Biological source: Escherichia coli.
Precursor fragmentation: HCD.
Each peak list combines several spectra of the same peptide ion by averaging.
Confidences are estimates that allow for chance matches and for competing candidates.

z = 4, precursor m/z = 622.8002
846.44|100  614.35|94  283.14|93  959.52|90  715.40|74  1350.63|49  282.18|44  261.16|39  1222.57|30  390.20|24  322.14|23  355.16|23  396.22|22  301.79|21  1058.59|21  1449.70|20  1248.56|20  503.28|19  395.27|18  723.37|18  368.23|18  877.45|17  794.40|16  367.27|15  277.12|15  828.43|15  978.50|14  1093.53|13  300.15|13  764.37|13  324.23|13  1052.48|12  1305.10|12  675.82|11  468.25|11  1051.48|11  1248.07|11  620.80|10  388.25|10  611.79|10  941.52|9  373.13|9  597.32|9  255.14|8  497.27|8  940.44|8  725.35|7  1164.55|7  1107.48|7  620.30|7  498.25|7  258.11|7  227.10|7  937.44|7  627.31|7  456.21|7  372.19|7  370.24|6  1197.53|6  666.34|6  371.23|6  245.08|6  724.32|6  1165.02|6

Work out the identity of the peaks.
[(388.25, "y3 +QLK"), (614.35, "y5 +PE"), (300.15, "b3 +DAL"), (627.31, "b6 +NNV"), (764.37, "b7 +H"), (877.45, "b8 +I"), (978.50, "b9 +T"), (1093.53, "b10 +D"), (1222.57, "b11 +E"), (611.79, "b11++"), (1350.63, "b12 +Q"), (675.82, "b12++"), (1449.70, "b13 +V"), (725.35, "b13++"), (370.24, "y3-H2O"), (371.23, "y3-NH3"), (597.32, "y5-NH3"), (828.43, "y7-H3PO4"), (355.16, "internal-PEQ"), (373.13, "internal-DEQ"), (468.25, "internal-PEQL")]

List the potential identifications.
DALNNVHITDEQVLMT[+79.9663]PEQLK, probability 0.98